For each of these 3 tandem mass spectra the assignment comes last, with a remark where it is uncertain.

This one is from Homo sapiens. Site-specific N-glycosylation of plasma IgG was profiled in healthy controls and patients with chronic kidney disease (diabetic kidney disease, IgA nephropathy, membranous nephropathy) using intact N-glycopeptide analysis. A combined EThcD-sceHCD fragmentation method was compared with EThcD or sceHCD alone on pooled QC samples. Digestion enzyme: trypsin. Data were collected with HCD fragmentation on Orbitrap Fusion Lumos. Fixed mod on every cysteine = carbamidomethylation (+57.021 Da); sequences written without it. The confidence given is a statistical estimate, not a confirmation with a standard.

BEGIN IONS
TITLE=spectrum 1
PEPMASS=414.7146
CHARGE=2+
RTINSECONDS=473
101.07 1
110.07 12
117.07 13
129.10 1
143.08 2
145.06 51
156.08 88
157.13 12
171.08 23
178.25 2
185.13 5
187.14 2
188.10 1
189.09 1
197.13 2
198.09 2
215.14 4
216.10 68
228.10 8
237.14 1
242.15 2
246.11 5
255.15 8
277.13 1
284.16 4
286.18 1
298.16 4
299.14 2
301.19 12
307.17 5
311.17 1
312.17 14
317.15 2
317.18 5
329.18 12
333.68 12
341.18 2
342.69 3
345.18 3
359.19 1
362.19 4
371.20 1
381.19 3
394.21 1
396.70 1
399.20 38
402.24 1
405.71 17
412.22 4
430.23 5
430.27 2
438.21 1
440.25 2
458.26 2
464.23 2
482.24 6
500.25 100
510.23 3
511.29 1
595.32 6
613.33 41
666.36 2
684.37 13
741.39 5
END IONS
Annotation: no ion series assigned
Likeliest peptide: no confident match

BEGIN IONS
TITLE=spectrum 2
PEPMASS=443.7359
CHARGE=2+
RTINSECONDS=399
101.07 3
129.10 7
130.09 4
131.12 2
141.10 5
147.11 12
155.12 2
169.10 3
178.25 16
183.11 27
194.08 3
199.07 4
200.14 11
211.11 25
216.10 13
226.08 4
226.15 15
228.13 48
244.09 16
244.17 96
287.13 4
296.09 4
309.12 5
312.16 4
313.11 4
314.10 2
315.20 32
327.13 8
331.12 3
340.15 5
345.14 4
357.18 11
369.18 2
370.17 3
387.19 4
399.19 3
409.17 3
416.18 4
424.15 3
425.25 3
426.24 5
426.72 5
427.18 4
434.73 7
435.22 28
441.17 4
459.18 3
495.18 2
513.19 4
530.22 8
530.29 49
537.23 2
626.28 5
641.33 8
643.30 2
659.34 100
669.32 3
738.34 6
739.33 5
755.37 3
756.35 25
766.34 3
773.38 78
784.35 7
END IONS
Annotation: no ion series assigned
Likeliest peptide: unknown

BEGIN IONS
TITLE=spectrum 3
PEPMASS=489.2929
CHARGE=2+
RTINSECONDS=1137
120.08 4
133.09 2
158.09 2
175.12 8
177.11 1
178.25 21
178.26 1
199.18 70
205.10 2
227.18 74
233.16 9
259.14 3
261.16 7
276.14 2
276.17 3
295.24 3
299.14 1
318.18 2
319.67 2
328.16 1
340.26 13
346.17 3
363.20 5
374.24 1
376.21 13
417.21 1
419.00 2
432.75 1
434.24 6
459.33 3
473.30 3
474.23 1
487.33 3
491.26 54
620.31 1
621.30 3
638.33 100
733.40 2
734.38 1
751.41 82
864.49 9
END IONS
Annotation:
y1: 175.12
y6: 751.41
y6 2+: 376.21
y7: 864.49
y7 2+: 432.75
b2: 227.18
y1-NH3: 158.09
y6-H2O: 733.40
y6-NH3: 734.38
a2: 199.18
Likeliest peptide: LIDYGKLR (confidence 0.25)